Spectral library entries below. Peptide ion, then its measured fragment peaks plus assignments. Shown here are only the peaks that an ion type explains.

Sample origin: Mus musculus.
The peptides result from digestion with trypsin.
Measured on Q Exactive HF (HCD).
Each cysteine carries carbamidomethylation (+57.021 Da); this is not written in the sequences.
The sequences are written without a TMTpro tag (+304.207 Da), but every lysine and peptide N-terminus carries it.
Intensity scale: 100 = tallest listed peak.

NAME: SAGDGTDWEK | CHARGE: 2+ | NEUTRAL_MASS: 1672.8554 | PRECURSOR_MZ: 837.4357
(305.21 69)(whole tag) (392.25 36)(b_1) (451.32 100)(y_1) (463.28 15)(b_2) (580.36 24)(y_2) (635.33 58)(b_4) (766.44 47)(y_3) (908.43 52)(b_7) (1039.54 26)(y_6) (1223.55 13)(b_9)
Chance of being right: 0.99

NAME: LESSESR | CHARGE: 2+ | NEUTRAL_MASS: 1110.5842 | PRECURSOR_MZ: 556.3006
(157.11 4)(y_1-H2O) (158.09 24)(y_1-NH3) (175.12 45)(y_1) (199.07 6)(internal ES-H2O) (217.08 4)(internal ES) (244.14 6)(y_2-H2O) (245.12 17)(y_2-NH3) (262.15 100)(y_2) (305.21 10)(whole tag) (390.30 7)(a_1)
(418.30 21)(b_1) (547.25 5)(y_5-H2O) (547.34 15)(b_2) (565.26 39)(y_5) (634.37 11)(b_3) (693.41 5)(a_4) (694.30 6)(y_6) (703.40 11)(b_4-H2O) (721.41 14)(b_4) (822.45 7)(a_5)
(850.45 10)(b_5)
Chance of being right: 0.99

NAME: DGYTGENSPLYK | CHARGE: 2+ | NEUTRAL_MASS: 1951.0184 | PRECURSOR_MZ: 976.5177
(136.08 11)(Imm-Y) (211.14 8)(internal PL) (305.21 48)(whole tag) (420.24 71)(b_1) (451.32 100)(y_1) (477.26 24)(b_2) (612.33 33)(a_3) (614.38 56)(y_2) (640.33 34)(b_3) (723.36 11)(b_4-H2O)
(741.37 18)(b_4) (798.40 16)(b_5) (824.52 55)(y_4) (899.44 8)(a_6) (911.55 18)(y_5) (927.44 20)(b_6) (1041.48 30)(b_7) (1100.52 14)(a_8) (1110.50 12)(b_8-H2O) (1128.51 20)(b_8)
(1338.65 8)(b_10)
Chance of being right: 0.99

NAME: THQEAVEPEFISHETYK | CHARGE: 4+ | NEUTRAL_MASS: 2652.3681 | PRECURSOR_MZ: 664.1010
(120.08 20)(Imm-F) (199.11 13)(internal EP-CO) (225.10 15)(internal SH) (227.10 36)(internal EP) (258.11 11)(internal QE) (272.16 14)(b_2++) (305.21 28)(whole tag) (311.13 13)(internal QEA-H2O) (329.15 11)(internal QEA) (336.19 80)(b_3++)
(374.17 34)(internal PEF) (392.20 15)(b_4-NH3++) (400.71 100)(b_4++) (406.26 40)(b_1) (427.72 14)(b_5-NH3++) (436.23 92)(b_5++) (451.32 68)(y_1) (485.77 13)(b_6++) (515.33 18)(a_2) (525.31 16)(b_2-H2O)
(543.32 86)(b_2) (550.29 20)(b_7++) (614.38 35)(y_2) (715.43 49)(y_3) (777.91 14)(y_10++) (844.47 23)(y_4) (981.53 12)(y_5) (1068.57 14)(y_6) (1099.57 14)(b_7)
Chance of being right: 0.99

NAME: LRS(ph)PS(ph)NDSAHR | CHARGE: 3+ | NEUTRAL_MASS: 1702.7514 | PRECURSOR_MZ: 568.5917
(157.11 10)(y_1-H2O) (158.09 16)(y_1-NH3) (175.12 100)(y_1) (287.70 28)(b_2++) (295.15 7)(y_2-NH3) (305.21 12)(whole tag) (312.18 7)(y_2) (322.21 58)(b_3-H3PO4++) (371.20 11)(b_3++) (383.21 7)(y_3)
(390.30 7)(a_1) (418.30 17)(b_1) (452.24 10)(y_4-H2O) (470.25 50)(y_4) (585.27 10)(y_5) (643.42 7)(b_3-H3PO4) (768.34 9)(y_7-H3PO4) (865.39 36)(y_8-H3PO4)
Chance of being right: 0.98